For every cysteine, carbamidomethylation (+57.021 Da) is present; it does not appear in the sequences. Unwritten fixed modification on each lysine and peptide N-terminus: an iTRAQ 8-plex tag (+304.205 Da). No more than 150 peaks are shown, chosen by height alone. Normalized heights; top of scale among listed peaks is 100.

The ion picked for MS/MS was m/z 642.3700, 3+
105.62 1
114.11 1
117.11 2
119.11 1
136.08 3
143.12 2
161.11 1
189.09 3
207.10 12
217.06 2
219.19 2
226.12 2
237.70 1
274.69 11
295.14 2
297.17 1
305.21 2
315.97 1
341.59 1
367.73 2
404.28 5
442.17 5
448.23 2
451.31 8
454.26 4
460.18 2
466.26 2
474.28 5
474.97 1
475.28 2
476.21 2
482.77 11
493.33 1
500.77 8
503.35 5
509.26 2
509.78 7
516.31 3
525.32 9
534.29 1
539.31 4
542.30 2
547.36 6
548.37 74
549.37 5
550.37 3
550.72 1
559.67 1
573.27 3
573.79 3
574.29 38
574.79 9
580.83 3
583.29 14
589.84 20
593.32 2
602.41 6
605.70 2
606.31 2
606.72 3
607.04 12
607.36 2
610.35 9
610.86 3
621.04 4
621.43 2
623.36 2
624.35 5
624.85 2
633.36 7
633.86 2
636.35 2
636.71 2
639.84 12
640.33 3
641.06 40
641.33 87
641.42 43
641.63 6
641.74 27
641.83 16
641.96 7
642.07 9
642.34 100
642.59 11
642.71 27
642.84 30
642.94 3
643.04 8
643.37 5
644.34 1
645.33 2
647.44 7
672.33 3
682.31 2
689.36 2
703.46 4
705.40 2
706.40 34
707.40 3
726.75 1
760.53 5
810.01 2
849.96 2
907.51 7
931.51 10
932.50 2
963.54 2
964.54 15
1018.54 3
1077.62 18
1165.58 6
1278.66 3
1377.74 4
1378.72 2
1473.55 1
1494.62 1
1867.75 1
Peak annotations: y1 (451.31) | y2 (548.37) | y2^2 (274.69) | y3 (647.44) | y4 (760.53) | y8^2 (610.35) | b4 (593.32) | b5 (706.40) | b7 (931.51) | b8 (1018.54) | b9 (1165.58) | b10 (1278.66) | b11 (1377.74) | parent-H2O^3 (636.35) | internal QSM(ox)L (476.21) | internal PQSM(ox)L (573.27) | internal PQSM(ox)LV (672.33) | reporter ion (114.11) | reporter ion (117.11) | reporter ion (119.11) | y2+i (549.37) | y2+2i (550.37) | y8^2+i (610.86) | b5+i (707.40)
Possible sequences:
1) SSGGLPQSM(ox)LVPK (confident)
Modifications: oxidation on M9; Error: -1.6 ppm; Backbone bonds with an ion: 8 of 12; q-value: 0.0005; Protein's organism: Phaeodactylum tricornutum; Observed mass: 1924.088 Da

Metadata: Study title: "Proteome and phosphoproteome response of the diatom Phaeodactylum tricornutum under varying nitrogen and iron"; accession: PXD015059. Species sampled: Phaeodactylum tricornutum. Experimental condition: material: cells. Digestion protease: trypsin. The peptides were measured on LTQ Orbitrap Velos.